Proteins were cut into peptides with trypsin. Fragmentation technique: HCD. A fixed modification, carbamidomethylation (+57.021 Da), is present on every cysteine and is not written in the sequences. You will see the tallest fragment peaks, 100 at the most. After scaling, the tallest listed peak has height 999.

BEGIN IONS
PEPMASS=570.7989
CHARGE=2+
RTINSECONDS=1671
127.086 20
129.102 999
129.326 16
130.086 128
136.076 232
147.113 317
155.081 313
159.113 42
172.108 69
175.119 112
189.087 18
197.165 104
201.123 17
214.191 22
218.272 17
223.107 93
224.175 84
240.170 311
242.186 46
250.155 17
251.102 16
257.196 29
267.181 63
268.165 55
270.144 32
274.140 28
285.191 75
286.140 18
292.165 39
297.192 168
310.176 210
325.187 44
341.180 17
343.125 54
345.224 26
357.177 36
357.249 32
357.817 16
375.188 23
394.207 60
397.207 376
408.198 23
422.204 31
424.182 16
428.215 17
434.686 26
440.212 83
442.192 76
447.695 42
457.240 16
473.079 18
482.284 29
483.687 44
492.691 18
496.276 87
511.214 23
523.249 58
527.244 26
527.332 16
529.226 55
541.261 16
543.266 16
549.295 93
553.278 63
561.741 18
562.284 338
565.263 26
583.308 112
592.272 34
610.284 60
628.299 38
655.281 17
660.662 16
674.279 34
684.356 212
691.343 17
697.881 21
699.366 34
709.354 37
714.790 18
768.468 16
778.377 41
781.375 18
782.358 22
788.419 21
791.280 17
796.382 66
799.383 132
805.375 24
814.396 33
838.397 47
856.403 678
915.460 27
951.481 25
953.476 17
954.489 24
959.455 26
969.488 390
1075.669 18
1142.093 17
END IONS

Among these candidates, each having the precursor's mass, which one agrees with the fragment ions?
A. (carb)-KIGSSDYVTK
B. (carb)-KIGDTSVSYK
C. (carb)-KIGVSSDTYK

Option B: (carb)-KIGDTSVSYK.

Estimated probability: 0.99
Fragment ions:
mz,ion
147.11,y1
310.18,y2
397.21,y3
496.28,y4
583.31,y5
684.36,y6
799.38,y7
856.40,y8
969.49,y9
172.11,b1
285.19,b2
457.24,b4
129.10,y1-H2O
130.09,y1-NH3
292.17,y2-H2O
781.38,y7-H2O
782.36,y7-NH3
838.40,y8-H2O
951.48,y9-H2O
267.18,b2-H2O
268.17,b2-NH3
325.19,b3-NH3
440.21,b4-NH3
541.26,b5-NH3
628.30,b6-NH3
814.40,b8-NH3
257.20,a2
562.28,parent-NH3²⁺
189.09,int(TS)
223.11,int(SY-CO)
251.10,int(SY)
274.14,int(SVS)
286.14,int(IGD)
375.19,int(TSVS)
136.08,imm Y